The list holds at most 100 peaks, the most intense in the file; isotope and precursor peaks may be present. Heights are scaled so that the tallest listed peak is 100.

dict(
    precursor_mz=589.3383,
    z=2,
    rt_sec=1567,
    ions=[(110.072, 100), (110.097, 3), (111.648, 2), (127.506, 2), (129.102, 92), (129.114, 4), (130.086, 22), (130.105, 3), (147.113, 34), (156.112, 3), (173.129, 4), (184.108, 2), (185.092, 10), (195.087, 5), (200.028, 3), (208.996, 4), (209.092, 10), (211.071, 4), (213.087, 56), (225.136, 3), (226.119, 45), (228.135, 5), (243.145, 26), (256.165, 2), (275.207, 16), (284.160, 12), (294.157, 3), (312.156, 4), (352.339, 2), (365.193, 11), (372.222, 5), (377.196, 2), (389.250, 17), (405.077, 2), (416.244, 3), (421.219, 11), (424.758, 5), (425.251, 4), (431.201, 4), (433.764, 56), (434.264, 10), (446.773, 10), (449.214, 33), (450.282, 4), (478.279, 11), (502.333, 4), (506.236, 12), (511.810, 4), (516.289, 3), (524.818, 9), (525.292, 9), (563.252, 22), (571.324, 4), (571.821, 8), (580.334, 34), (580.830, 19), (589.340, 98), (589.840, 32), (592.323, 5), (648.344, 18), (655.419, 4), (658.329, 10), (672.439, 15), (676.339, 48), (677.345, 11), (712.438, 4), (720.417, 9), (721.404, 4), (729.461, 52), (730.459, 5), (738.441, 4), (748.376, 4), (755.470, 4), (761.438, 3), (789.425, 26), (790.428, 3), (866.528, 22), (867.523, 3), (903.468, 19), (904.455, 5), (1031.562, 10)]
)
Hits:
1. (+26.02)-EGVHGGLINKK, 0.90
Modified residues: an acetaldehyde adduct on the N-terminus | Bonds covered: 10 of 10 | Species: Homo sapiens | Order not fixed by the main ion series: none
Ion assignments: 110.072 immonium H | 129.102 y1-H2O | 130.086 y1-NH3 | 130.105 y1-H2O isotope | 147.113 y1 | 185.092 a2 | 195.087 internal-HG | 213.087 b2 | 228.135 internal-IN | 243.145 internal-NK | 275.207 y2 | 284.160 a3 | 294.157 internal-GVH | 312.156 b3 | 365.193 internal-HGGL | 372.222 y3-NH3 | 389.250 y3 | 421.219 a4 | 425.251 y8-NH3 2+ | 431.201 b4-H2O | 433.764 y8 2+ | 434.264 y8 2+ isotope | 449.214 b4 | 502.333 y4 | 506.236 b5 | 511.810 y10 2+ | 516.289 b10 2+ | 563.252 b6 | 580.334 prec-H2O 2+ | 589.340 prec 2+ | 589.840 prec 2+ isotope | 648.344 a7 | 655.419 y6-NH3 | 658.329 b7-H2O | 672.439 y6 | 676.339 b7 | 677.345 b7 isotope | 712.438 y7-NH3 | 729.461 y7 | 730.459 y7 isotope | 789.425 b8 | 790.428 b8 isotope | 866.528 y8 | 903.468 b9 | 1031.562 b10

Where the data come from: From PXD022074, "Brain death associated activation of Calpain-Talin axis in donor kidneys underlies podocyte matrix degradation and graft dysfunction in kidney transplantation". In terms of species, the sample is from Homo sapiens. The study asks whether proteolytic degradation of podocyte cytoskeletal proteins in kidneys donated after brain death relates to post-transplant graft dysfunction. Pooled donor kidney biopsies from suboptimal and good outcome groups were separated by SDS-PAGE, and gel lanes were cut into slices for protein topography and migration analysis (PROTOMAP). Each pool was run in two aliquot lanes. The digestion used trypsin. Measured on Q Exactive HF.